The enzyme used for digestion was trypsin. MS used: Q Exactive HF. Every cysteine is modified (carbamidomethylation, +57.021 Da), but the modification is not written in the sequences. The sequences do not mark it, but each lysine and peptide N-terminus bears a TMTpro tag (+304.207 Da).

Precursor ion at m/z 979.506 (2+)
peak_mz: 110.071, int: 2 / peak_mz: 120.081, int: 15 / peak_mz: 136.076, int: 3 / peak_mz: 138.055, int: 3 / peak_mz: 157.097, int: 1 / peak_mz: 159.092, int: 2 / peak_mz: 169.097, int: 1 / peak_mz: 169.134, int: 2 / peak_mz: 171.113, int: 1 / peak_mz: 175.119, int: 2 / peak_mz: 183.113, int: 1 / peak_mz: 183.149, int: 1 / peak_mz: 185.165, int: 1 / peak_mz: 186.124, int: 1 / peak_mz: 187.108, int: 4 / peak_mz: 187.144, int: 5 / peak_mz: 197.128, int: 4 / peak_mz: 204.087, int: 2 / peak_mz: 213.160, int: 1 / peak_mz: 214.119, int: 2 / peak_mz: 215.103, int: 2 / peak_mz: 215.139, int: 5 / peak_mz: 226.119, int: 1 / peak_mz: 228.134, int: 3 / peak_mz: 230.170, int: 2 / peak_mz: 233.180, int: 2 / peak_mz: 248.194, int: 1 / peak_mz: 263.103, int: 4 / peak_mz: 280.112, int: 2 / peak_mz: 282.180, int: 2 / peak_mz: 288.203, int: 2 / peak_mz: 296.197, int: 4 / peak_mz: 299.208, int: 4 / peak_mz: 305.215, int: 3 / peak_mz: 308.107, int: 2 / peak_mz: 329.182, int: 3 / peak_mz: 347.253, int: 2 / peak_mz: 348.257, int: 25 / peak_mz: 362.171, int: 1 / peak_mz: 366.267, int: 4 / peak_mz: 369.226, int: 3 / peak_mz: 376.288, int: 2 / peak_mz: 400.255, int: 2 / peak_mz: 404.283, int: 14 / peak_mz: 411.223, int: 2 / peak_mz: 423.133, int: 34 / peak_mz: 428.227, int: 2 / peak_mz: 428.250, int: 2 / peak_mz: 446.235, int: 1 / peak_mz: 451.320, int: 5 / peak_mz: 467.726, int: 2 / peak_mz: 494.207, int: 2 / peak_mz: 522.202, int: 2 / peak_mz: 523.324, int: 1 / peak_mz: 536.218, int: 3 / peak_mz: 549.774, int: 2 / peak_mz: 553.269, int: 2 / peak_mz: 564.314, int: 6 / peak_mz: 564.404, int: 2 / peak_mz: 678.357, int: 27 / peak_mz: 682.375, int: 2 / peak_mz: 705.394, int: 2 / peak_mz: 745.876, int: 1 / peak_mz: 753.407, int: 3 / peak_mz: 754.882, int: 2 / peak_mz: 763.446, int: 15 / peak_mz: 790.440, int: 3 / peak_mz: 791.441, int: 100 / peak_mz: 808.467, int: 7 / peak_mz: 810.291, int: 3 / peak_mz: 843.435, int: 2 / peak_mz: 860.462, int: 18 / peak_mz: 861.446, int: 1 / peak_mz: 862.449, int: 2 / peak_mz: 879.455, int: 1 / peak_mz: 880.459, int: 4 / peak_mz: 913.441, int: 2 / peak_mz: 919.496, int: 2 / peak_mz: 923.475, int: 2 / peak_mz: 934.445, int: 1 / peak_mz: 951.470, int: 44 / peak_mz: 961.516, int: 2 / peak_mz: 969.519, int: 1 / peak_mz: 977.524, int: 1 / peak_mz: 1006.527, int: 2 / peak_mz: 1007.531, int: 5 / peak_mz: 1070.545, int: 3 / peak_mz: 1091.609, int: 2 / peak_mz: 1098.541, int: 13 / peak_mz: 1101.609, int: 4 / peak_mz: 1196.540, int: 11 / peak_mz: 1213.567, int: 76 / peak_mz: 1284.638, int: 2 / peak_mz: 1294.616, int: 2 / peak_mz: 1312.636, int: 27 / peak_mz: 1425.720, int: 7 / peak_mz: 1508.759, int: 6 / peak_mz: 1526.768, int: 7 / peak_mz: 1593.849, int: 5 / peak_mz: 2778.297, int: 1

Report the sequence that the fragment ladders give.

In neutral form, the 2+ precursor at m/z 979.506 has a mass of 1956.997 Da.

Start at 1.007 (a proton) and follow the b series from the N-terminus:
b1 404.283: +403.276 = V with the terminal +304.21
b2 564.314: +160.031 = C(+57.02)
b3 678.357: +114.043 = N
b4 791.441: +113.084 = L/I
b5 951.470: +160.029 = C(+57.02)
b6 1098.541: +147.071 = F
b7 1213.567: +115.026 = D
b8 1312.636: +99.069 = V
b9 1425.720: +113.084 = L/I
b10 1526.768: +101.048 = T
Interval from the last b ion to the full peptide (MH+ less H2O): 413.23 = residues left unassigned

These steps get as far as VCNLCFDVLT[413.23 Da], leaving the gaps open. Read L as L or I.

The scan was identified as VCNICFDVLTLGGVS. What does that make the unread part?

413.23 = LGGVS (calculated 413.227)
Whole peptide: calculated 1956.997 Da, measured 1956.997.

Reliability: firm, 99%
Peaks accounted for: b1 (404.283), b2 (564.314), b3 (678.357), b4 (791.441), b5 (951.470), b6 (1098.541), b7 (1213.567), b8 (1312.636), b9 (1425.720), b10 (1526.768), y2-H2O (187.108), b5-NH3 (934.445), b7-NH3 (1196.540), b8-H2O (1294.616), b10-H2O (1508.759), a1 (376.288), a4 (763.446), a5 (923.475), a6 (1070.545), a8 (1284.638), GV internal (157.097), LG internal (171.113), VL-CO internal (185.165), LT-CO internal (187.144), LT-H2O internal (197.128), VL internal (213.160), GGV internal (214.119), DV internal (215.103), LT internal (215.139), NI internal (228.134), FD internal (263.103), CF-CO internal (280.112), CF internal (308.107), TLGG internal (329.182), FDV internal (362.171), CFD internal (423.133), CFDV internal (522.202), ICFD internal (536.218), imm F (120.081), intact tag (305.215)